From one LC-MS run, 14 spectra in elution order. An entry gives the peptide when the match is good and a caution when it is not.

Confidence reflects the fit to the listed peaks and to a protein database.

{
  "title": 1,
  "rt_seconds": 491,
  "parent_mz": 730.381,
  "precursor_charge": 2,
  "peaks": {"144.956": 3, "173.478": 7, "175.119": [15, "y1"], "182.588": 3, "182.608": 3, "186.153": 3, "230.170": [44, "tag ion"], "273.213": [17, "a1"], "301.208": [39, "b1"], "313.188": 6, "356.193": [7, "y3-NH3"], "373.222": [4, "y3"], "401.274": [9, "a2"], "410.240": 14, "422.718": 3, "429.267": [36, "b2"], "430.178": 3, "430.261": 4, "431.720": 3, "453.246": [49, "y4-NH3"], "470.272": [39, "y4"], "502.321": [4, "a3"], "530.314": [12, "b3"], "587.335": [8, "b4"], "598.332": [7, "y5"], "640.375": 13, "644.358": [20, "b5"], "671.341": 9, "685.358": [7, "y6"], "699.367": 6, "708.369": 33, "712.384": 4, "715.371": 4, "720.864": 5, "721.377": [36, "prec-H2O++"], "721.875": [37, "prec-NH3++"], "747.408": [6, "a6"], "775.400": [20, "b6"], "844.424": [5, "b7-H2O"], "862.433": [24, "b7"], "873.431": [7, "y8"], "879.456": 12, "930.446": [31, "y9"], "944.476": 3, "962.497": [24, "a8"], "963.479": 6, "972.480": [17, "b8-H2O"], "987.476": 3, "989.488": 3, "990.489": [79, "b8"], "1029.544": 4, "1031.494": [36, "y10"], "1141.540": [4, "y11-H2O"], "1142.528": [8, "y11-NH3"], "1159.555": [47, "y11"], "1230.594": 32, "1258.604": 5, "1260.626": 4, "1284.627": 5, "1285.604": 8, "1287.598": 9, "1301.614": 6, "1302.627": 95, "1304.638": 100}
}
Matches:
* [TMT6plex]-AQTGGMSQPPTR	confident
PTMs: a TMT 6/10/11-plex tag on the N-terminus

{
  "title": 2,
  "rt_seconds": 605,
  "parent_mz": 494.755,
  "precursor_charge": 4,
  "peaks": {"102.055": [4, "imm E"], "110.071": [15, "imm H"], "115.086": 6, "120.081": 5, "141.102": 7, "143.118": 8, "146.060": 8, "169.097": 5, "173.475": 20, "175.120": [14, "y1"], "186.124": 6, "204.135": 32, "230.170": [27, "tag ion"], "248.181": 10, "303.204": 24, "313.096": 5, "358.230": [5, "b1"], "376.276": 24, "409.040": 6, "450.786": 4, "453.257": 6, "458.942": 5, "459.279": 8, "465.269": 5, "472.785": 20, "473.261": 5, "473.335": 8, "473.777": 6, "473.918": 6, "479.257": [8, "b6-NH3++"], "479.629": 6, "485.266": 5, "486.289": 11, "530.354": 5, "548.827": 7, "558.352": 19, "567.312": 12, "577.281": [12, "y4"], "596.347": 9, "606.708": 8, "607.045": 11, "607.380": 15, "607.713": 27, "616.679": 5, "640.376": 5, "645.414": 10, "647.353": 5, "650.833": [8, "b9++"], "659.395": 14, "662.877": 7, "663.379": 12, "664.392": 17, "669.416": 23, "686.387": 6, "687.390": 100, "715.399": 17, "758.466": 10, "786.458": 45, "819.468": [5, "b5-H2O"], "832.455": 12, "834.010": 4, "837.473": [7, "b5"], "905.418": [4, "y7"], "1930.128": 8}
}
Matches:
* [TMT6plex]-QIHTQHPDNVEC[Carbamidomethyl]LR	fairly confident
PTMs: a TMT 6/10/11-plex tag on the N-terminus and carbamidomethylation on C12

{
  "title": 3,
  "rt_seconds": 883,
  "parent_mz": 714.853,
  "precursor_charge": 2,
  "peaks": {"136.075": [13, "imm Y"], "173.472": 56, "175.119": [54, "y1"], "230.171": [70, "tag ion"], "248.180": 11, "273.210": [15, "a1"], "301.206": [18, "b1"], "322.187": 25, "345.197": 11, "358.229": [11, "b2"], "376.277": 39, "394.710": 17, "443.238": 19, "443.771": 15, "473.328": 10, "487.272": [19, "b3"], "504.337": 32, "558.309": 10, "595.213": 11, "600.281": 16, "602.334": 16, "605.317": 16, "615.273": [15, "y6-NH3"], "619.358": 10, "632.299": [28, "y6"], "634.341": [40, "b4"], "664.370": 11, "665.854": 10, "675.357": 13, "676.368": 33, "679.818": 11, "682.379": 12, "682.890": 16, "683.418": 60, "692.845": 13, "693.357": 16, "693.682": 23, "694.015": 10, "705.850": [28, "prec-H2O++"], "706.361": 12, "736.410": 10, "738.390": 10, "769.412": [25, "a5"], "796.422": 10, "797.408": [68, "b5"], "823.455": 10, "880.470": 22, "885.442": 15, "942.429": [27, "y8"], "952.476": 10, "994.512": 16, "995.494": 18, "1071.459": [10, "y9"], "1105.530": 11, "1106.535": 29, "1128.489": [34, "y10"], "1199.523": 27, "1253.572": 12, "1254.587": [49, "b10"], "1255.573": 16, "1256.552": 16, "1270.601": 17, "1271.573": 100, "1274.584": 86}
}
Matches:
* [TMT6plex]-AGEFYPGTSDR	confident
PTMs: a TMT 6/10/11-plex tag on the N-terminus

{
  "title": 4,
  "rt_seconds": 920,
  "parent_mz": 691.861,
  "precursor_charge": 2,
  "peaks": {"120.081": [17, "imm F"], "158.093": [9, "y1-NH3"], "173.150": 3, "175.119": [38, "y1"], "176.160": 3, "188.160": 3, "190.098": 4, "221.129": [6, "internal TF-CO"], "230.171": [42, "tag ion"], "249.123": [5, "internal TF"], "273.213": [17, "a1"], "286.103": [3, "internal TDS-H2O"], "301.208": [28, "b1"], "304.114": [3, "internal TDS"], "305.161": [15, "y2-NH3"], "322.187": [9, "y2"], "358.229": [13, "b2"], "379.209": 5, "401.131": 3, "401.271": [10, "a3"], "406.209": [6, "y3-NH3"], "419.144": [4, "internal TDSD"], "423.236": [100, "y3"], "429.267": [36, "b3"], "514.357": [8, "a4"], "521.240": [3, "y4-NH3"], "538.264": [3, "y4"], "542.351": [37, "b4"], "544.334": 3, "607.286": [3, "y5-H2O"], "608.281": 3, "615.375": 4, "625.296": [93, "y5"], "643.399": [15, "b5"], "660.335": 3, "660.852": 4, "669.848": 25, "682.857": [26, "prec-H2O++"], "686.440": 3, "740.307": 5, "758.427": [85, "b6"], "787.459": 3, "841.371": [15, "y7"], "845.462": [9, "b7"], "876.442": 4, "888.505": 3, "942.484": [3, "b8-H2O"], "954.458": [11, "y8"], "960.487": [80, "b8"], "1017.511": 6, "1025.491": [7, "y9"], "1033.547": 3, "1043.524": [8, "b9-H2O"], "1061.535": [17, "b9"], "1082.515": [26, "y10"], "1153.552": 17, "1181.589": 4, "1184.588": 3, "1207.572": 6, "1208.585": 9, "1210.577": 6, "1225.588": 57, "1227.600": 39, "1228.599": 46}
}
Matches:
* [TMT6plex]-AGAITDSDTFR	confident
PTMs: a TMT 6/10/11-plex tag on the N-terminus

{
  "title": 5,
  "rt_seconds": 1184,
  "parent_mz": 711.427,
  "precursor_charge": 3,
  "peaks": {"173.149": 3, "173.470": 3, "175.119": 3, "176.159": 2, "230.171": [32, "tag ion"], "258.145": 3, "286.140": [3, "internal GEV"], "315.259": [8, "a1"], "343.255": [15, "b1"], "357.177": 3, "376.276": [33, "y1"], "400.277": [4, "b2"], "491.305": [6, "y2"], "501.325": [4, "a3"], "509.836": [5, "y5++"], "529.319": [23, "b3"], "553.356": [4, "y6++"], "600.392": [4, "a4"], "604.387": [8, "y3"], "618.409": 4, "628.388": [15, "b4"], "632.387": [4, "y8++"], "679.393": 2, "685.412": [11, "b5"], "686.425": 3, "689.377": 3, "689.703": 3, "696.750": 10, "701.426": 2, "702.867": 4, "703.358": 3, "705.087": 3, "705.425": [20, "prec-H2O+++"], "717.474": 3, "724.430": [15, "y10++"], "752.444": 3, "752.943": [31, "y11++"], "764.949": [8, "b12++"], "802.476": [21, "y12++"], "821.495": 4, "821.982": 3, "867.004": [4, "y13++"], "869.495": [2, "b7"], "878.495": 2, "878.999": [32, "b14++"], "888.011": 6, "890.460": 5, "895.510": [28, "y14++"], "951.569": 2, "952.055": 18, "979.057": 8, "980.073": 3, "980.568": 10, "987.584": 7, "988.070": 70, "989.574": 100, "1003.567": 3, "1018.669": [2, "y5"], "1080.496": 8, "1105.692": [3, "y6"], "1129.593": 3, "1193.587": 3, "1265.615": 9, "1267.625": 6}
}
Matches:
* [TMT6plex]-LGEVGPSGTSGK[TMT6plex]LDK[TMT6plex]	confident
PTMs: a TMT 6/10/11-plex tag on the N-terminus, a TMT 6/10/11-plex tag on K12 and a TMT 6/10/11-plex tag on K15

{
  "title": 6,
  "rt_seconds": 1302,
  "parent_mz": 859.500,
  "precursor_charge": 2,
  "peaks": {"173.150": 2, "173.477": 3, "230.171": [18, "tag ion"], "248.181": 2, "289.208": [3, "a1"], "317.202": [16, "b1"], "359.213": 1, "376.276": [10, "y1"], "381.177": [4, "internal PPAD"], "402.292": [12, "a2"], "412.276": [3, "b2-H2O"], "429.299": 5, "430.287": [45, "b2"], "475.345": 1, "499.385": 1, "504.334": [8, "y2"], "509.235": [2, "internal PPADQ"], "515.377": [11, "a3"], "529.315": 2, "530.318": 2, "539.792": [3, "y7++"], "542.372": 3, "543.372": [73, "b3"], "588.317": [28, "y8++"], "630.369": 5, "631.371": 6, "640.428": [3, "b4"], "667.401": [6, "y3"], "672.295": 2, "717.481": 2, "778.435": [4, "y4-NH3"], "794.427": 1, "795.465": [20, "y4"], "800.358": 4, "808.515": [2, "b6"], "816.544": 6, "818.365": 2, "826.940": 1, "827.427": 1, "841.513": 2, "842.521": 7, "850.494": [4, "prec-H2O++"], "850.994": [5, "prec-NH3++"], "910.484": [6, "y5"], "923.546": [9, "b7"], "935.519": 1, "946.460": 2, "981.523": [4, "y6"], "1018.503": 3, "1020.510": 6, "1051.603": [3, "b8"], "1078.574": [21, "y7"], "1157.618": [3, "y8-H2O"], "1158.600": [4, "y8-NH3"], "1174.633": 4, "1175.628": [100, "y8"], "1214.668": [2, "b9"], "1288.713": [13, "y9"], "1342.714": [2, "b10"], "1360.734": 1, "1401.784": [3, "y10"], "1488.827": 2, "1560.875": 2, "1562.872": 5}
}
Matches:
* [TMT6plex]-SILPPADQYQK[TMT6plex]	confident
PTMs: a TMT 6/10/11-plex tag on the N-terminus and a TMT 6/10/11-plex tag on K11

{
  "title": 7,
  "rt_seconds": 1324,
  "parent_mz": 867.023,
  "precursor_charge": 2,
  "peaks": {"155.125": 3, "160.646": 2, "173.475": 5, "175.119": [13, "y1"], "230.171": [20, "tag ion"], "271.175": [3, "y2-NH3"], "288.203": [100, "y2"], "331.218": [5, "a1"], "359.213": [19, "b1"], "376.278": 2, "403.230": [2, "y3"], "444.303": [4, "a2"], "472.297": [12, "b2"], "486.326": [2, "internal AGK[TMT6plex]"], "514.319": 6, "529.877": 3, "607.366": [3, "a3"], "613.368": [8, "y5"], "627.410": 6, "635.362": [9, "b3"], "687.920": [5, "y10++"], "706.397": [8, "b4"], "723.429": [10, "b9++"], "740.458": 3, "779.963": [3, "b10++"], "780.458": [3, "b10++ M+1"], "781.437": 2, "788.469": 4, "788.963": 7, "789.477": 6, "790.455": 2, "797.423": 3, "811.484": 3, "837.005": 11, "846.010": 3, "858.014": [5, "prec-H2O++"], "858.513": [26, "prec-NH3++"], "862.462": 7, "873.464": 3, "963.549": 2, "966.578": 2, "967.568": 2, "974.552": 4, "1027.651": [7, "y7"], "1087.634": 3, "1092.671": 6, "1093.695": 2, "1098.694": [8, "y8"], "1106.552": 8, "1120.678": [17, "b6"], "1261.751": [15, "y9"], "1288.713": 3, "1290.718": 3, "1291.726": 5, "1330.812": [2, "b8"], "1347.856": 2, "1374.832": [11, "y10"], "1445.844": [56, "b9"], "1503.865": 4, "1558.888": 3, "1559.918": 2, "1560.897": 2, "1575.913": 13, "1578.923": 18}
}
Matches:
* [TMT6plex]-EIYAGK[TMT6plex]PIDLR	confident
PTMs: a TMT 6/10/11-plex tag on the N-terminus and a TMT 6/10/11-plex tag on K6

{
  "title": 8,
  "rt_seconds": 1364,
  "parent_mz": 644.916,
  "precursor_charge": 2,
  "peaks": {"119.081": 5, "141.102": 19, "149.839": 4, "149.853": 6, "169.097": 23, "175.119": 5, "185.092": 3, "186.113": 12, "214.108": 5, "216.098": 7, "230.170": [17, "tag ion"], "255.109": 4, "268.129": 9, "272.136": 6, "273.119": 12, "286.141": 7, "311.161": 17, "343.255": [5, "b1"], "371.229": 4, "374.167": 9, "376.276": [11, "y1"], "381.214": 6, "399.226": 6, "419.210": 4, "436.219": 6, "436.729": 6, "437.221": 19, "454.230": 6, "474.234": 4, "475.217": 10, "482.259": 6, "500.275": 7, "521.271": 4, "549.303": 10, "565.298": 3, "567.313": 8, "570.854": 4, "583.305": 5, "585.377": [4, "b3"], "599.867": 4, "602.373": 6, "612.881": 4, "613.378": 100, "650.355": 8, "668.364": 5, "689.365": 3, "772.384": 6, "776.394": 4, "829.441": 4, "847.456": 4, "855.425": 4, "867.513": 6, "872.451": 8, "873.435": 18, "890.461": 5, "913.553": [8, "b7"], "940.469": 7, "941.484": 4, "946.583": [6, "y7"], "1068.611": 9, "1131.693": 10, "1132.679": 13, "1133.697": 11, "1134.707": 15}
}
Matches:
* [TMT6plex]-LLELSGAK[TMT6plex]	tentative
* [TMT6plex]-LLEQVTK[TMT6plex]	doubtful
Another sequence also explains some of the peaks.

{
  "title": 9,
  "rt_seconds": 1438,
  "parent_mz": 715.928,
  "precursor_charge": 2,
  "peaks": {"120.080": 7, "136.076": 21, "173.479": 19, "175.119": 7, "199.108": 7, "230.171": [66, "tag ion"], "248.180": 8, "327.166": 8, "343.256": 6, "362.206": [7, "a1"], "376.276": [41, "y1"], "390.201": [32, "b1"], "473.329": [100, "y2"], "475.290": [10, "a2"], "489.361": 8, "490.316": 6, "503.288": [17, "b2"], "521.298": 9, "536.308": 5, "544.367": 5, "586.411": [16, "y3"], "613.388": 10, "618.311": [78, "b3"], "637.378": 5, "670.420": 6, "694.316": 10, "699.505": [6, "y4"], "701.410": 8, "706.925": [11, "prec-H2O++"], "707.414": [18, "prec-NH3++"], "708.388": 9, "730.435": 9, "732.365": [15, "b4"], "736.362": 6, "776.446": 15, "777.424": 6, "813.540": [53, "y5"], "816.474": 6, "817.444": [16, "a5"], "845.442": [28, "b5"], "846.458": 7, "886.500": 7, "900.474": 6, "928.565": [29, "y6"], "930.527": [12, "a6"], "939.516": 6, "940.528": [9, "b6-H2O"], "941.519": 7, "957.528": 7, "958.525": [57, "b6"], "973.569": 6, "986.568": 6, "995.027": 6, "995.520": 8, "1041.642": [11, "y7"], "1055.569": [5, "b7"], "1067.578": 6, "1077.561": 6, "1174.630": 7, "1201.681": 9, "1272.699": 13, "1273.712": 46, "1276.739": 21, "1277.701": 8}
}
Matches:
* [TMT6plex]-C[Carbamidomethyl]IDNLLPK[TMT6plex]	confident
PTMs: a TMT 6/10/11-plex tag on the N-terminus, carbamidomethylation on C1 and a TMT 6/10/11-plex tag on K8

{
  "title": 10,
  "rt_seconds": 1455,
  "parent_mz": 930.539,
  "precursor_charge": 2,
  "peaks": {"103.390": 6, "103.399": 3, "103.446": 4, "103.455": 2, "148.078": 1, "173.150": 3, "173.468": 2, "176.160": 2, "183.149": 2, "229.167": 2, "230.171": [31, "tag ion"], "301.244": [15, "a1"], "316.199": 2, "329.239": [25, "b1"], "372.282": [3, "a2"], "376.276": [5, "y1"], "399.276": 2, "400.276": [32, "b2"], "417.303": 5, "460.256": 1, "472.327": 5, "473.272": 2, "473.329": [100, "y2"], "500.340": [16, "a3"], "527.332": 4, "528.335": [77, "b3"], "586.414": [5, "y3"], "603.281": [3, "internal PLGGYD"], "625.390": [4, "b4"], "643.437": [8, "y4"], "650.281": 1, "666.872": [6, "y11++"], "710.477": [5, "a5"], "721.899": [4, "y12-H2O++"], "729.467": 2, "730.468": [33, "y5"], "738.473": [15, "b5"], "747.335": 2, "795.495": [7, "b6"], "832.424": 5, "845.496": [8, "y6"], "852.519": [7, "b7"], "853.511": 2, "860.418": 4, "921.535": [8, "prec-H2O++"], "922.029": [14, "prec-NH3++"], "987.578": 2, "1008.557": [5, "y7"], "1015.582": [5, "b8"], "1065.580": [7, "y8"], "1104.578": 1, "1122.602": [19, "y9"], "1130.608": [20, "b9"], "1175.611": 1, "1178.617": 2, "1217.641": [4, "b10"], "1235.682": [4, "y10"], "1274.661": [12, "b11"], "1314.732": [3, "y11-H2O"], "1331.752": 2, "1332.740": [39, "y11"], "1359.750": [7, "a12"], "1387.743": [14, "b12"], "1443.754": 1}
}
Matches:
* [TMT6plex]-VAQPLGGYDSGLPK[TMT6plex]	confident
PTMs: a TMT 6/10/11-plex tag on the N-terminus and a TMT 6/10/11-plex tag on K14

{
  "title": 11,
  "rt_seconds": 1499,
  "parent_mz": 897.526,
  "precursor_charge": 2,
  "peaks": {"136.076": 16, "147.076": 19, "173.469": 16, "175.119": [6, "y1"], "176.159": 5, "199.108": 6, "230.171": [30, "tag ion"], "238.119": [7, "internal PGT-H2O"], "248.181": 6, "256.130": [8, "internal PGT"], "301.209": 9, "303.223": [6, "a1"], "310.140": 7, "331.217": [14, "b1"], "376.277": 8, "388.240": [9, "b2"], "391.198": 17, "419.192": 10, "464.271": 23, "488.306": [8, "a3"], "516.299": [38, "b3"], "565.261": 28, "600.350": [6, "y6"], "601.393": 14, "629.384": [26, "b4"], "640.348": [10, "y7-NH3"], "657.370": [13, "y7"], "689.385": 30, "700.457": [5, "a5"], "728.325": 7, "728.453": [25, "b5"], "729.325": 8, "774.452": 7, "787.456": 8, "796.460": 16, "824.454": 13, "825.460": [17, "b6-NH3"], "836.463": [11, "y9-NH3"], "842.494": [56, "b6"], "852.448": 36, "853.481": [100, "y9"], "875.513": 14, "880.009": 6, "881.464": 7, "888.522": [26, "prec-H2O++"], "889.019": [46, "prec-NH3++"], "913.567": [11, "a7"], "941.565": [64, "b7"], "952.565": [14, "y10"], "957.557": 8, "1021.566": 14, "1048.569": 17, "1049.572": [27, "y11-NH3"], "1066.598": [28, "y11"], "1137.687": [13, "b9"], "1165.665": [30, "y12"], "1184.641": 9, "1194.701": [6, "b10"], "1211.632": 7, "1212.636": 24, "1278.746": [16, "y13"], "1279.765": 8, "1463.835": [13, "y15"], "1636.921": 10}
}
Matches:
* [TMT6plex]-TGQIVNVPVGPGTLGR	confident
PTMs: a TMT 6/10/11-plex tag on the N-terminus

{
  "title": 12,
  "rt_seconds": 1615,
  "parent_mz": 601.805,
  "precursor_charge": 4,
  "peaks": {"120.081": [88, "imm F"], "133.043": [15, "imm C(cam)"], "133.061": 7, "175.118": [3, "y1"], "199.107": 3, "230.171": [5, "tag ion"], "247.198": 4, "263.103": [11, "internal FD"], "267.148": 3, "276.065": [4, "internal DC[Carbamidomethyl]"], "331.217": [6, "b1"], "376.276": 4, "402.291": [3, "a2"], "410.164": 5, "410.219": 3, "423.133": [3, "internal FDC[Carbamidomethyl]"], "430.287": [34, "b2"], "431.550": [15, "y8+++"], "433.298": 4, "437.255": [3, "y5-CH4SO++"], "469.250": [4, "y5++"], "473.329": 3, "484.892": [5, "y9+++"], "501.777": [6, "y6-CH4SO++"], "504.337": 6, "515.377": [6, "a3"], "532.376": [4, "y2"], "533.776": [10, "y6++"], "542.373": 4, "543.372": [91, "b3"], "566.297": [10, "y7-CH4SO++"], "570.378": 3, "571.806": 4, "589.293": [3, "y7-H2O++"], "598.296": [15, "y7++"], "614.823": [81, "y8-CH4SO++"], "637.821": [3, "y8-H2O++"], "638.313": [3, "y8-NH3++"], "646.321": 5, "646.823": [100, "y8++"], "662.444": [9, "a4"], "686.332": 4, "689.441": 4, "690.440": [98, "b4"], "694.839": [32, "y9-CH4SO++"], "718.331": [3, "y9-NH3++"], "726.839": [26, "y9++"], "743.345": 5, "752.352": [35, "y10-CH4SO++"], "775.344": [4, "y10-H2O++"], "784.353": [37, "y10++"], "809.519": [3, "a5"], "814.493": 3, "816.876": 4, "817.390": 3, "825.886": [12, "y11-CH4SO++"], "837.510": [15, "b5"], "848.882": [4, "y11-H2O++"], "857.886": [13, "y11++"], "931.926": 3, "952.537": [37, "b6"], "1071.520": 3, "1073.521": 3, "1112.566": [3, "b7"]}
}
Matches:
* [TMT6plex]-TVLFFDC[Carbamidomethyl]PEEEM[Oxidation]EK[TMT6plex]R	confident
PTMs: a TMT 6/10/11-plex tag on the N-terminus, carbamidomethylation on C7, oxidation on M12 and a TMT 6/10/11-plex tag on K14

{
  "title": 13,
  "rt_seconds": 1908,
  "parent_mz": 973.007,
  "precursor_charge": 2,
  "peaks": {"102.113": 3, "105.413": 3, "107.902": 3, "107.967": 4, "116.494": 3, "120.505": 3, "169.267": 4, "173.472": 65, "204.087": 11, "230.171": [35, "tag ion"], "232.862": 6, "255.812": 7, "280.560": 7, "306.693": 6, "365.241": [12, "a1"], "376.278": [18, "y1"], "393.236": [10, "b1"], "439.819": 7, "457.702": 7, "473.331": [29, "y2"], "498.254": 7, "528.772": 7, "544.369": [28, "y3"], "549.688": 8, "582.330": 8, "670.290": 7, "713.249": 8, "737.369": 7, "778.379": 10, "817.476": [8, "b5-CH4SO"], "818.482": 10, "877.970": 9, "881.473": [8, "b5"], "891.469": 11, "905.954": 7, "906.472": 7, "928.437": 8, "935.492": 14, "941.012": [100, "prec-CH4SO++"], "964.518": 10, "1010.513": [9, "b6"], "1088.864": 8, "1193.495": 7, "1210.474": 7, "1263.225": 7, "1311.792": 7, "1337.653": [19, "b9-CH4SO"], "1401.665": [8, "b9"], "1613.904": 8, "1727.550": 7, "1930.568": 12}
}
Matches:
* [TMT6plex]-YM[Oxidation]LLDEFEDAPK[TMT6plex]	confident
PTMs: a TMT 6/10/11-plex tag on the N-terminus, oxidation on M2 and a TMT 6/10/11-plex tag on K12

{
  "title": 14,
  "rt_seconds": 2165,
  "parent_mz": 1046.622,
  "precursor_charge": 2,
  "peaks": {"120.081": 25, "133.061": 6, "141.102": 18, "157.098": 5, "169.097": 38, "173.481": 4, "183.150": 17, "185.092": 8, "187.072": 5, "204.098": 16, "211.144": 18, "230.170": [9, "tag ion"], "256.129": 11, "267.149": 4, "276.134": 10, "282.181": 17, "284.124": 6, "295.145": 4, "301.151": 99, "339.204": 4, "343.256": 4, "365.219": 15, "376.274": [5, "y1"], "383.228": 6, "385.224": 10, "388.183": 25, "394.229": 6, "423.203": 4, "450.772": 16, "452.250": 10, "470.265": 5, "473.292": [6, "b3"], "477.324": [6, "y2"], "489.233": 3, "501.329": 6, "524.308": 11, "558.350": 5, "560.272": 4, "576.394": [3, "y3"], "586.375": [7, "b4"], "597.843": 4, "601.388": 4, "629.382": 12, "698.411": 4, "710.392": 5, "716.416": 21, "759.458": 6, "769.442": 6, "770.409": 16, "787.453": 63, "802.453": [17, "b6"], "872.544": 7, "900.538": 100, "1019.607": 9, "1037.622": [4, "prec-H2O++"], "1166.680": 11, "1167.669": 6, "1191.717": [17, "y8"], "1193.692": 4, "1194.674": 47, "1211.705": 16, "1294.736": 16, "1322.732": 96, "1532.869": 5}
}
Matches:
* [TMT6plex]-GSVISEVPLEYLVTK[TMT6plex]	fairly confident
PTMs: a TMT 6/10/11-plex tag on the N-terminus and a TMT 6/10/11-plex tag on K15

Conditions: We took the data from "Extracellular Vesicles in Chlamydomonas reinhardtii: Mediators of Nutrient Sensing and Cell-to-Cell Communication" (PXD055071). Organism: Chlamydomonas reinhardtii. Digestion of the proteins employed trypsin. The peptide ions were fragmented by HCD; the mass spectrometer was Orbitrap Fusion.